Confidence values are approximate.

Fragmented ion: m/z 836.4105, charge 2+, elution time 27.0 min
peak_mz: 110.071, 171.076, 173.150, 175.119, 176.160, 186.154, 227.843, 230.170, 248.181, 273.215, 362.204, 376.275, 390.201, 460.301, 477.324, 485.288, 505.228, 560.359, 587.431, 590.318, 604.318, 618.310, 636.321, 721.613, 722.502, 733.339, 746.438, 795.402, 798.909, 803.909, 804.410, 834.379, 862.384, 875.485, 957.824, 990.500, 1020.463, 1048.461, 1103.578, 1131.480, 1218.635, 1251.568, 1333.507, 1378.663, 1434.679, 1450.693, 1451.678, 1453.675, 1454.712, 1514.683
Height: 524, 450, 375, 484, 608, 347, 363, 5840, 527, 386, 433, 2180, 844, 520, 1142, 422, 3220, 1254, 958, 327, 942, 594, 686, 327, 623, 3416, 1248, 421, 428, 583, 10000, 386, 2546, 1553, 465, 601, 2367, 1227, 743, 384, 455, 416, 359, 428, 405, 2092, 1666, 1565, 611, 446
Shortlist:
#1 [+229.1629]-C[+57.0215]DIDEWM[+15.9949]TK[+229.1629], 99%
Modified residues: a TMT 6/10/11-plex tag on the N-terminus, carbamidomethylation on C1, oxidation on M7 and a TMT 6/10/11-plex tag on K9
Formula: C66[13C]8H116N14[15N]2O23S2
Mass error: +0.9 ppm
Matched intensity: 65%
Backbone bonds with an ion: 8 of 8
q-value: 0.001
Protein match: Retinoschisin (RS1, O15537)
Protein's organism: Homo sapiens
Neutral mass: 1670.806 Da
Identified fragments: 230.170 = intact tag; 362.204 = a1; 376.275 = y1; 390.201 = b1; 460.301 = y2-NH3; 477.324 = y2; 505.228 = b2; 560.359 = y3-CH4SO; 590.318 = a3; 618.310 = b3; 733.339 = b4; 746.438 = y4-CH4SO; 804.410 = precursor-CH4SO^2; 862.384 = b5; 875.485 = y5-CH4SO; 1020.463 = a6; 1048.461 = b6

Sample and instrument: Source species: Homo sapiens. The study characterizes the vitreous proteome and phosphoproteome of patients with idiopathic epiretinal membrane, compared with patients with idiopathic macular hole as controls, to find fibrosis-related biomarkers and therapeutic targets. Samples were TMT-labelled and pooled, with parallel reaction monitoring used for verification. Sample details: material: vitreous humor. Protease used: trypsin. Instrument: Orbitrap Exploris 480, HCD.